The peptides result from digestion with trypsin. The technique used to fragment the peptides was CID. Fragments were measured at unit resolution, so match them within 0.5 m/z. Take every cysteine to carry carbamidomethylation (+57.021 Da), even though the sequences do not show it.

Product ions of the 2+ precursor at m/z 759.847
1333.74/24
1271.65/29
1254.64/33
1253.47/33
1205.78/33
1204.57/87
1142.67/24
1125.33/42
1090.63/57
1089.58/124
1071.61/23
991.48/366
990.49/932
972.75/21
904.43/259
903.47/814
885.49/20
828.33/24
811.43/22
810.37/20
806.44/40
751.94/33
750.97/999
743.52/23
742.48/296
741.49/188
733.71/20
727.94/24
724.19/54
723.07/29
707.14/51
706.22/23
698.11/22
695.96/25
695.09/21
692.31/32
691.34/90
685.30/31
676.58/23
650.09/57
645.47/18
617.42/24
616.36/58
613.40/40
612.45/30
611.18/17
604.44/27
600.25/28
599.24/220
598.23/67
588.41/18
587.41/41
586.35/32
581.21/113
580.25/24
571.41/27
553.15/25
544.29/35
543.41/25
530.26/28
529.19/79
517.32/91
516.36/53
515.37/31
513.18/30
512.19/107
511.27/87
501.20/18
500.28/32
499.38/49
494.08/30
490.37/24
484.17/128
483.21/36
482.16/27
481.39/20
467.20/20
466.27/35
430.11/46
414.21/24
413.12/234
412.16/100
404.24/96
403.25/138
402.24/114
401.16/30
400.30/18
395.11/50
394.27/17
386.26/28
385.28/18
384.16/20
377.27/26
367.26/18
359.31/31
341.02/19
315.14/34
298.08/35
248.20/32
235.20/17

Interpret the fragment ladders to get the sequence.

Taking the precursor at m/z 759.847 with its charge of 2+, we get a neutral mass of 1517.679 Da.

With water plus a proton (19.018) as the starting point, the y ladder from the C-terminus reads:
y2 248.20: +229.18 = a mass that would fit D + N, or K/Q + T
y3 377.27: +129.07 = E
y4 490.37: +113.10 = L/I
y5 604.44: +114.07 = N
y6 691.34: +86.90 = S
y7 806.44: +115.10 = D
y8 903.47: +97.03 = P
y9 990.49: +87.02 = S
y10 1089.58: +99.09 = V
y11 1204.57: +114.99 = D
Last y -> MH+ (whole peptide): 314.12 = a mass that would fit K/Q + W

In the b series, reading runs from the N-terminus and begins at a proton (1.007):
b? 315.14: +314.13 = a mass that would fit K/Q + W
b? 430.11: +114.97 = D
b? 529.19: +99.08 = V
b? 616.36: +87.17 = S
b? 828.33: +211.97 = a mass that would fit D + P, or L/I + V
b? 1271.65: +443.32 = unidentified residues
From the last b ion to the whole peptide (MH+ - H2O): 229.03 = a mass that would fit D + N, or K/Q + T

These steps get as far as (314.13 Da)DVSPDSNLE(229.18 Da), leaving the gaps open. Any L could be I.

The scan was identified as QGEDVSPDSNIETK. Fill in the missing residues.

314.13 Da is QGE, whose residues add up to 314.123.
229.18 Da is TK, whose residues add up to 229.143.
The peptide's calculated mass is 1517.685 Da.

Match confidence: 0.99
Assigned peaks:
- 750.97: parent-18^2+
- 990.49: y9
- 903.47: y8
- 991.48: y9 13C
- 904.43: y8 13C
- 413.12: b4-17
- 599.24: b6-17
- 1089.58: y10
- 402.24: a4
- 512.19: b5-17
- 412.16: b4-18
- 691.34: y6
- 1204.57: y11
- 511.27: b5-18
- 529.19: b5
- 598.23: b6-18
- 616.36: b6
- 1090.63: y10 13C
- 430.11: b4
- 806.44: y7
- 298.08: b3-17
- 315.14: b3
- 1253.47: b12-18
- 692.31: y6 13C
- 248.20: y2
- 586.35: y5-18
- 685.30: a7
- 513.18: b5-17 13C
- 1271.65: b12
- 600.25: b6-17 13C
- 530.26: b5 13C
- 604.44: y5
- 377.27: y3
- 617.42: b6 13C
- 828.33: b8
- 414.21: b4-17 13C
- 490.37: y4
- 1071.61: y10-18
- 810.37: b8-18
- 885.49: y8-18